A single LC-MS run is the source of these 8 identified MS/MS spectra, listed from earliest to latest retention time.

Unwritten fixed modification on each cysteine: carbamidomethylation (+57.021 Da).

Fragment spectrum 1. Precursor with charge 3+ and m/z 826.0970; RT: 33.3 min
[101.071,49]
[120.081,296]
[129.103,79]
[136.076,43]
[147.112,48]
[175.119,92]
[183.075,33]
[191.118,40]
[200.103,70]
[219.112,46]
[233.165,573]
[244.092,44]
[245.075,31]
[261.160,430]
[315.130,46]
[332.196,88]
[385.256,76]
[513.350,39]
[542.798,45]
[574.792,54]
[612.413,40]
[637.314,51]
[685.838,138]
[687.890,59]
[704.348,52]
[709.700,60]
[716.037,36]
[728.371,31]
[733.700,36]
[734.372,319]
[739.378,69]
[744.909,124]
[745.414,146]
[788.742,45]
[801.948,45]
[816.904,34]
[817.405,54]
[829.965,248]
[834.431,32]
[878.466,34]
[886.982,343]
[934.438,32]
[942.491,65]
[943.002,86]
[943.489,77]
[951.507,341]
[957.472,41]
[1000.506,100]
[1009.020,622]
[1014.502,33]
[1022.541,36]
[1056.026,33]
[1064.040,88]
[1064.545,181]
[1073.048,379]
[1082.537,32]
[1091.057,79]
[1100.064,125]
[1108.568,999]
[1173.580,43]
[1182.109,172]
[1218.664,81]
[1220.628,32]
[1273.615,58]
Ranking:
1. IFAQDENGINRPVCSYVKPLR | 99%
Mods: only the fixed ones
Calculated monoisotopic mass: 2475.2693 Da
Marked peaks:
[101.071,49] Imm-Q
[120.081,296] Imm-F
[129.103,79] none
[136.076,43] Imm-Y
[147.112,48] none
[175.119,92] y1
[183.075,33] none
[191.118,40] internal FA-CO
[200.103,70] internal AQ
[219.112,46] internal FA
[233.165,573] a2
[244.092,44] internal QD
[245.075,31] internal DE
[261.160,430] b2
[315.130,46] internal AQD
[332.196,88] b3
[385.256,76] y3
[513.350,39] y4
[542.798,45] none
[574.792,54] none
[612.413,40] y5
[637.314,51] none
[685.838,138] none
[687.890,59] y11²⁺
[704.348,52] none
[709.700,60] none
[716.037,36] none
[728.371,31] none
[733.700,36] none
[734.372,319] none
[739.378,69] y19³⁺
[744.909,124] y12²⁺
[745.414,146] y12²⁺ isotope
[788.742,45] none
[801.948,45] none
[816.904,34] none
[817.405,54] none
[829.965,248] y14²⁺
[834.431,32] none
[878.466,34] y15-NH3²⁺
[886.982,343] y15²⁺
[934.438,32] none
[942.491,65] y16-H2O²⁺
[943.002,86] y16-NH3²⁺
[943.489,77] none
[951.507,341] y16²⁺
[957.472,41] none
[1000.506,100] y17-NH3²⁺
[1009.020,622] y17²⁺
[1014.502,33] none
[1022.541,36] y8
[1056.026,33] none
[1064.040,88] y18-H2O²⁺
[1064.545,181] y18-NH3²⁺
[1073.048,379] y18²⁺
[1082.537,32] none
[1091.057,79] none
[1100.064,125] y19-NH3²⁺
[1108.568,999] y19²⁺
[1173.580,43] y20-NH3²⁺
[1182.109,172] y20²⁺
[1218.664,81] y10
[1220.628,32] none
[1273.615,58] none

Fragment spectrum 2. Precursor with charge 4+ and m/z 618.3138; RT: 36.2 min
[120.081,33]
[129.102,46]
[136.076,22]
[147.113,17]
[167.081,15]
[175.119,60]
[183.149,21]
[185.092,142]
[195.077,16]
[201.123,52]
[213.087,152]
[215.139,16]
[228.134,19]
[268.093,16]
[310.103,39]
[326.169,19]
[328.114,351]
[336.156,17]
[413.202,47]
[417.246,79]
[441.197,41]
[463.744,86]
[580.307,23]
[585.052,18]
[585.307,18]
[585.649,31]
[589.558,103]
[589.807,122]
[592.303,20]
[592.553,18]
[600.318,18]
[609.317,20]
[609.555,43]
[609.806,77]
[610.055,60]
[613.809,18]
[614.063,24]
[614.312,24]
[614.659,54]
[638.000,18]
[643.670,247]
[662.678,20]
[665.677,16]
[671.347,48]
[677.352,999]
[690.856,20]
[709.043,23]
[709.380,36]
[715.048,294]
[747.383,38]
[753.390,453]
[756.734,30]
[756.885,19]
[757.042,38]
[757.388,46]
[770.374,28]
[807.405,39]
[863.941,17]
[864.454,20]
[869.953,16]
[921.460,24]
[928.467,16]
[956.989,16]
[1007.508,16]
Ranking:
1. DPDITSSPIRFSIDRHTDLER | 99%
Mods: none
Calculated monoisotopic mass: 2469.2248 Da
Marked peaks:
[120.081,33] Imm-F
[129.102,46] none
[136.076,22] none
[147.113,17] none
[167.081,15] none
[175.119,60] y1
[183.149,21] none
[185.092,142] a2
[195.077,16] b2-H2O
[201.123,52] internal SI
[213.087,152] b2
[215.139,16] internal IT
[228.134,19] none
[268.093,16] none
[310.103,39] b3-H2O
[326.169,19] internal PDI
[328.114,351] b3
[336.156,17] none
[413.202,47] a4
[417.246,79] y3
[441.197,41] b4
[463.744,86] y7²⁺
[580.307,23] none
[585.052,18] none
[585.307,18] none
[585.649,31] y14³⁺
[589.558,103] y20⁴⁺
[589.807,122] y20⁴⁺ isotope
[592.303,20] none
[592.553,18] none
[600.318,18] none
[609.317,20] none
[609.555,43] none
[609.806,77] none
[610.055,60] none
[613.809,18] p-H2O⁴⁺
[614.063,24] p-NH3⁴⁺
[614.312,24] p-NH3⁴⁺ isotope
[614.659,54] y15³⁺
[638.000,18] none
[643.670,247] y16³⁺
[662.678,20] none
[665.677,16] none
[671.347,48] none
[677.352,999] y17³⁺
[690.856,20] none
[709.043,23] none
[709.380,36] none
[715.048,294] y18³⁺
[747.383,38] none
[753.390,453] y19³⁺
[756.734,30] none
[756.885,19] none
[757.042,38] none
[757.388,46] none
[770.374,28] y6
[807.405,39] none
[863.941,17] none
[864.454,20] none
[869.953,16] none
[921.460,24] none
[928.467,16] none
[956.989,16] none
[1007.508,16] none

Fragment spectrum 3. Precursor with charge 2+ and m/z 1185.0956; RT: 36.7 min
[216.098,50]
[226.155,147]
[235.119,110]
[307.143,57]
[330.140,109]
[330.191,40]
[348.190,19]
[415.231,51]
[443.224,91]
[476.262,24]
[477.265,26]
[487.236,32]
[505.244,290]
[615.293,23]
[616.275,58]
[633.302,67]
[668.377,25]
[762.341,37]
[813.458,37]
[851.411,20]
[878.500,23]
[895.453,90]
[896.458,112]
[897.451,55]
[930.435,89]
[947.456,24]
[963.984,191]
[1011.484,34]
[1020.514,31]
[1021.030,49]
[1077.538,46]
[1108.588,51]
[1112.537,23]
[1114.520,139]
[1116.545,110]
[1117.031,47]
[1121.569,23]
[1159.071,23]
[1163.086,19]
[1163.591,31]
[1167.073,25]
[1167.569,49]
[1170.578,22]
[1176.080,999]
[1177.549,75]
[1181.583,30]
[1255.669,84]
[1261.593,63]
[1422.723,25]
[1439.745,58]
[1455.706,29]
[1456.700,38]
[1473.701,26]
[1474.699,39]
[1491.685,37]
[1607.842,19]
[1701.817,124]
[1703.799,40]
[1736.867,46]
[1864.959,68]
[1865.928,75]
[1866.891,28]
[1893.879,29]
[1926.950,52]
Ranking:
1. SQNLPKPLTEFPSPAEQPTCK | 99%
Mods: only the fixed ones
Calculated monoisotopic mass: 2368.1733 Da
Marked peaks:
[216.098,50] b2
[226.155,147] internal PK
[235.119,110] none
[307.143,57] y2
[330.140,109] b3
[330.191,40] none
[348.190,19] none
[415.231,51] a4
[443.224,91] b4
[476.262,24] none
[477.265,26] none
[487.236,32] y4-H2O
[505.244,290] y4
[615.293,23] y5-H2O
[616.275,58] y5-NH3
[633.302,67] y5
[668.377,25] b6
[762.341,37] y6
[813.458,37] none
[851.411,20] y15²⁺
[878.500,23] b8
[895.453,90] none
[896.458,112] none
[897.451,55] none
[930.435,89] y8
[947.456,24] none
[963.984,191] y17²⁺
[1011.484,34] none
[1020.514,31] y18²⁺
[1021.030,49] none
[1077.538,46] y19²⁺
[1108.588,51] b10
[1112.537,23] none
[1114.520,139] y10
[1116.545,110] none
[1117.031,47] none
[1121.569,23] none
[1159.071,23] none
[1163.086,19] none
[1163.591,31] none
[1167.073,25] none
[1167.569,49] none
[1170.578,22] none
[1176.080,999] p-H2O²⁺
[1177.549,75] none
[1181.583,30] none
[1255.669,84] b11
[1261.593,63] y11
[1422.723,25] b13-NH3
[1439.745,58] b13
[1455.706,29] none
[1456.700,38] none
[1473.701,26] none
[1474.699,39] none
[1491.685,37] y13
[1607.842,19] b15
[1701.817,124] y15
[1703.799,40] none
[1736.867,46] b16
[1864.959,68] b17
[1865.928,75] none
[1866.891,28] none
[1893.879,29] none
[1926.950,52] y17

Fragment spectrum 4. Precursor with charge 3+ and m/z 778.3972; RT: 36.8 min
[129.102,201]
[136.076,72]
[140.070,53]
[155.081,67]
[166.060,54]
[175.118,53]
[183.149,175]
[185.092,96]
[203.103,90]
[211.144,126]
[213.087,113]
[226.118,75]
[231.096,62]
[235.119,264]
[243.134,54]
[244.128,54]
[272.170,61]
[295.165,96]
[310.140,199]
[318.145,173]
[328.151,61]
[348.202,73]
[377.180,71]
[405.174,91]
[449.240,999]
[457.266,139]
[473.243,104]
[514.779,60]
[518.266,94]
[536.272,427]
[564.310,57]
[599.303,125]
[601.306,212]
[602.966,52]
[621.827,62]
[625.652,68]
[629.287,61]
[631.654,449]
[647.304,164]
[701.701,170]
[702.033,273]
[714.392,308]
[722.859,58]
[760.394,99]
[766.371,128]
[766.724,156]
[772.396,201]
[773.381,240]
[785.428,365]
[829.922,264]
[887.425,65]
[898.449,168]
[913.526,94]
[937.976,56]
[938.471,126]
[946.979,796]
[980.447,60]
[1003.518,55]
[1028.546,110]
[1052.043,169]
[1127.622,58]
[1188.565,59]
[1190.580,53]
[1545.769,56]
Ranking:
1. ETPLPHLTSDDVDKALQNSPR | 99%
Mods: none
Calculated monoisotopic mass: 2332.1659 Da
Marked peaks:
[129.102,201] none
[136.076,72] none
[140.070,53] none
[155.081,67] none
[166.060,54] none
[175.118,53] y1
[183.149,175] internal PL-CO
[185.092,96] internal SP
[203.103,90] a2
[211.144,126] internal PL
[213.087,113] b2-H2O
[226.118,75] none
[231.096,62] b2
[235.119,264] internal PH
[243.134,54] none
[244.128,54] internal DK
[272.170,61] y2
[295.165,96] none
[310.140,199] b3-H2O
[318.145,173] none
[328.151,61] b3
[348.202,73] internal LPH
[377.180,71] none
[405.174,91] none
[449.240,999] none
[457.266,139] y8²⁺
[473.243,104] y4
[514.779,60] y9²⁺
[518.266,94] none
[536.272,427] none
[564.310,57] y10²⁺
[599.303,125] none
[601.306,212] y5
[602.966,52] none
[621.827,62] y11²⁺
[625.652,68] none
[629.287,61] none
[631.654,449] none
[647.304,164] none
[701.701,170] y19³⁺
[702.033,273] y19³⁺ isotope
[714.392,308] y6
[722.859,58] y13²⁺
[760.394,99] none
[766.371,128] b14-NH3²⁺
[766.724,156] none
[772.396,201] p-H2O³⁺
[773.381,240] y14²⁺
[785.428,365] y7
[829.922,264] y15²⁺
[887.425,65] none
[898.449,168] y16²⁺
[913.526,94] y8
[937.976,56] y17-H2O²⁺
[938.471,126] y17-NH3²⁺
[946.979,796] y17²⁺
[980.447,60] none
[1003.518,55] y18²⁺
[1028.546,110] y9
[1052.043,169] y19²⁺
[1127.622,58] y10
[1188.565,59] b11-H2O
[1190.580,53] none
[1545.769,56] y14

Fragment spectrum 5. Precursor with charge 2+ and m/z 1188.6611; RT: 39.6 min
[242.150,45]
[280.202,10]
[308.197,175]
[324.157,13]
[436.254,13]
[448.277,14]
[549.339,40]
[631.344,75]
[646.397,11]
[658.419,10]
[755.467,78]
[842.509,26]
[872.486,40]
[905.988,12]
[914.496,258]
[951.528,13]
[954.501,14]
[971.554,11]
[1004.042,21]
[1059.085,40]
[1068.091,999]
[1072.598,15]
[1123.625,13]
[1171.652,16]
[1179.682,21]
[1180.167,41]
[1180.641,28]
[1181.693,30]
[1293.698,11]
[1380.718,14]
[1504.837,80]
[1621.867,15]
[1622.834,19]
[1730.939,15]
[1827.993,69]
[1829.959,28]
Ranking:
1. LQPPLPPEPPEPNKSPPLTLSK | 90%
Mods: none
Calculated monoisotopic mass: 2375.3100 Da
Marked peaks:
[242.150,45] b2
[280.202,10] none
[308.197,175] internal PPL
[324.157,13] internal PPE
[436.254,13] b4
[448.277,14] y4
[549.339,40] b5
[631.344,75] internal PPLPPE
[646.397,11] b6
[658.419,10] y6
[755.467,78] y7
[842.509,26] y8
[872.486,40] b8
[905.988,12] y17-NH3²⁺
[914.496,258] y17²⁺
[951.528,13] b9-H2O
[954.501,14] none
[971.554,11] none
[1004.042,21] none
[1059.085,40] y20-H2O²⁺
[1068.091,999] y20²⁺
[1072.598,15] none
[1123.625,13] y21-NH3²⁺
[1171.652,16] none
[1179.682,21] none
[1180.167,41] p-NH3²⁺
[1180.641,28] none
[1181.693,30] y11
[1293.698,11] y12-NH3
[1380.718,14] none
[1504.837,80] y14
[1621.867,15] b15
[1622.834,19] none
[1730.939,15] y16
[1827.993,69] y17
[1829.959,28] none

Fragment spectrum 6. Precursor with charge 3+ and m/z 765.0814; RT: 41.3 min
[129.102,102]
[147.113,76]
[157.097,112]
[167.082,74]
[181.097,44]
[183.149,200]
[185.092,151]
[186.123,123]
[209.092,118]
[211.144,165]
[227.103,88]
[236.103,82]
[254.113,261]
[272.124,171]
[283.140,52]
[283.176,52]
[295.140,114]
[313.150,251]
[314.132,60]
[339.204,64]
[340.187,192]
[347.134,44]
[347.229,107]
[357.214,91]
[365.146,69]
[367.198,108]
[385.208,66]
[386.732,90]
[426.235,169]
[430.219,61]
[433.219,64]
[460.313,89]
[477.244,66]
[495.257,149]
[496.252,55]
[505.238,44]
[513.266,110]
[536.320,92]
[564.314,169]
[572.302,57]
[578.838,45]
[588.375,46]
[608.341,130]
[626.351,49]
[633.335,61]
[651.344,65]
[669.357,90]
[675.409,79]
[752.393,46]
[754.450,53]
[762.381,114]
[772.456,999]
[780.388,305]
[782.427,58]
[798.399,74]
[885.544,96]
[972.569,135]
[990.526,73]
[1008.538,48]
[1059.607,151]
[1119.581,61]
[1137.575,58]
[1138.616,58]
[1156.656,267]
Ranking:
1. EPGKGLSEPLEPSSLPSQLSIK | 99%
Mods: none
Calculated monoisotopic mass: 2292.2213 Da
Marked peaks:
[129.102,102] y1-H2O
[147.113,76] y1
[157.097,112] internal PS-CO
[167.082,74] internal PS-H2O
[181.097,44] none
[183.149,200] internal PL-CO
[185.092,151] internal PS
[186.123,123] internal GK
[209.092,118] b2-H2O
[211.144,165] internal PL
[227.103,88] b2
[236.103,82] none
[254.113,261] internal PSS-H2O
[272.124,171] internal PSS
[283.140,52] none
[283.176,52] internal PGK
[295.140,114] internal PSQ-H2O
[313.150,251] internal PSQ
[314.132,60] none
[339.204,64] none
[340.187,192] internal EPL
[347.134,44] none
[347.229,107] y3
[357.214,91] none
[365.146,69] none
[367.198,108] none
[385.208,66] internal PSSL
[386.732,90] y7²⁺
[426.235,169] internal LPSQ
[430.219,61] none
[433.219,64] none
[460.313,89] y4
[477.244,66] none
[495.257,149] none
[496.252,55] none
[505.238,44] none
[513.266,110] internal PSQLS
[536.320,92] none
[564.314,169] b6-H2O
[572.302,57] none
[578.838,45] y11²⁺
[588.375,46] y5
[608.341,130] none
[626.351,49] internal PSQLSI
[633.335,61] none
[651.344,65] b7-H2O
[669.357,90] b7
[675.409,79] y6
[752.393,46] b15-H2O²⁺
[754.450,53] y7-H2O
[762.381,114] none
[772.456,999] y7
[780.388,305] b8-H2O
[782.427,58] none
[798.399,74] b8
[885.544,96] y8
[972.569,135] y9
[990.526,73] b10-H2O
[1008.538,48] b10
[1059.607,151] y10
[1119.581,61] none
[1137.575,58] b11
[1138.616,58] none
[1156.656,267] y11

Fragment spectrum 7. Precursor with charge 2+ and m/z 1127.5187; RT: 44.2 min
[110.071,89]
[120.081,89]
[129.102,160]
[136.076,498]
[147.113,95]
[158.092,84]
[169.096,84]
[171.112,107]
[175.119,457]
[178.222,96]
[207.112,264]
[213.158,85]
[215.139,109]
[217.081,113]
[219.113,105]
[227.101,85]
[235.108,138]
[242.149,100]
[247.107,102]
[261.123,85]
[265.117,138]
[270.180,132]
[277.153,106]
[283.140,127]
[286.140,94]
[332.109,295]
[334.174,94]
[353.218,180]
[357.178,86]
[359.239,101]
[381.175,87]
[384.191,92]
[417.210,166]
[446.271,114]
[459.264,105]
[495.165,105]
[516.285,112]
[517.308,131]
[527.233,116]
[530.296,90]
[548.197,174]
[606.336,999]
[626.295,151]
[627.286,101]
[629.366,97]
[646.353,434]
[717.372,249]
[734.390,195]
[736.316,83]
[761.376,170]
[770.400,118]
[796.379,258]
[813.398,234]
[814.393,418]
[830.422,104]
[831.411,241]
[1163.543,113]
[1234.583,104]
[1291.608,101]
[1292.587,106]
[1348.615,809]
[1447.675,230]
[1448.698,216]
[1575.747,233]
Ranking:
1. AYTDDLGAVGGACLEDEASALR | 99%
Mods: only the fixed ones
Calculated monoisotopic mass: 2253.0219 Da
Marked peaks:
[110.071,89] none
[120.081,89] none
[129.102,160] none
[136.076,498] Imm-Y
[147.113,95] none
[158.092,84] y1-NH3
[169.096,84] none
[171.112,107] none
[175.119,457] y1
[178.222,96] none
[207.112,264] a2
[213.158,85] none
[215.139,109] none
[217.081,113] none
[219.113,105] none
[227.101,85] none
[235.108,138] b2
[242.149,100] internal LGA
[247.107,102] none
[261.123,85] none
[265.117,138] none
[270.180,132] none
[277.153,106] none
[283.140,127] none
[286.140,94] internal DLG
[332.109,295] internal TDD
[334.174,94] none
[353.218,180] none
[357.178,86] internal DLGA
[359.239,101] y3
[381.175,87] none
[384.191,92] none
[417.210,166] none
[446.271,114] y4
[459.264,105] none
[495.165,105] none
[516.285,112] none
[517.308,131] y5
[527.233,116] none
[530.296,90] none
[548.197,174] b5-H2O
[606.336,999] none
[626.295,151] none
[627.286,101] none
[629.366,97] none
[646.353,434] y6
[717.372,249] none
[734.390,195] none
[736.316,83] b7
[761.376,170] y7
[770.400,118] none
[796.379,258] none
[813.398,234] none
[814.393,418] none
[830.422,104] none
[831.411,241] none
[1163.543,113] y10
[1234.583,104] y11
[1291.608,101] y12
[1292.587,106] none
[1348.615,809] y13
[1447.675,230] y14
[1448.698,216] none
[1575.747,233] y16

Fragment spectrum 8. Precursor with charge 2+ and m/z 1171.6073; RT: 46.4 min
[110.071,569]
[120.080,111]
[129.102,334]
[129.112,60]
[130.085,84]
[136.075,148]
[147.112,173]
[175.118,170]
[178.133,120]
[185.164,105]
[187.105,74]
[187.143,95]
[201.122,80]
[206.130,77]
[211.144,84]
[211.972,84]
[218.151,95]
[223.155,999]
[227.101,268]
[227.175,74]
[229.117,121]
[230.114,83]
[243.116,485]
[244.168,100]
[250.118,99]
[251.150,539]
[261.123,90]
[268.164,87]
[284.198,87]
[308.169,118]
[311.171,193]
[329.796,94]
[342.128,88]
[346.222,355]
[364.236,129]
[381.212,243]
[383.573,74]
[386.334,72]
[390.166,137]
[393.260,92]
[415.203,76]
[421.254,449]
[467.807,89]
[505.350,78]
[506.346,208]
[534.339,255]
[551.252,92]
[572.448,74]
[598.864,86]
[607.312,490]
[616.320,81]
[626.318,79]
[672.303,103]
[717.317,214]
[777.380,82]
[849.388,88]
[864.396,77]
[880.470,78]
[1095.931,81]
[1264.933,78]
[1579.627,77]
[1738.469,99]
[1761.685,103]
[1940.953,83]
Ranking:
1. HILGIPVNYQDVASIDPEYAK | 90%
Mods: none
Calculated monoisotopic mass: 2341.1954 Da
Marked peaks:
[110.071,569] Imm-H
[120.080,111] none
[129.102,334] y1-H2O
[129.112,60] none
[130.085,84] y1-NH3
[136.075,148] Imm-Y
[147.112,173] y1
[175.118,170] none
[178.133,120] none
[185.164,105] none
[187.105,74] none
[187.143,95] none
[201.122,80] y2-NH3
[206.130,77] none
[211.144,84] internal IP
[211.972,84] none
[218.151,95] y2
[223.155,999] a2
[227.101,268] internal PE
[227.175,74] internal IL
[229.117,121] internal ID
[230.114,83] none
[243.116,485] none
[244.168,100] none
[250.118,99] none
[251.150,539] b2
[261.123,90] none
[268.164,87] internal GIP
[284.198,87] internal ILG
[308.169,118] none
[311.171,193] internal PVN
[329.796,94] none
[342.128,88] internal DPE
[346.222,355] b3-H2O
[364.236,129] b3
[381.212,243] y3
[383.573,74] none
[386.334,72] none
[390.166,137] internal PEY
[393.260,92] a4
[415.203,76] none
[421.254,449] b4
[467.807,89] none
[505.350,78] none
[506.346,208] a5
[534.339,255] b5
[551.252,92] none
[572.448,74] none
[598.864,86] none
[607.312,490] y5
[616.320,81] none
[626.318,79] none
[672.303,103] none
[717.317,214] internal PVNYQD
[777.380,82] none
[849.388,88] none
[864.396,77] none
[880.470,78] none
[1095.931,81] none
[1264.933,78] none
[1579.627,77] none
[1738.469,99] none
[1761.685,103] none
[1940.953,83] none

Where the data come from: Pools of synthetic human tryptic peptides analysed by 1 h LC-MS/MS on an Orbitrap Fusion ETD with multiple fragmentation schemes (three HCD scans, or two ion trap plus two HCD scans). Fragment ions were generated by HCD. These are synthetic peptides, not a digest.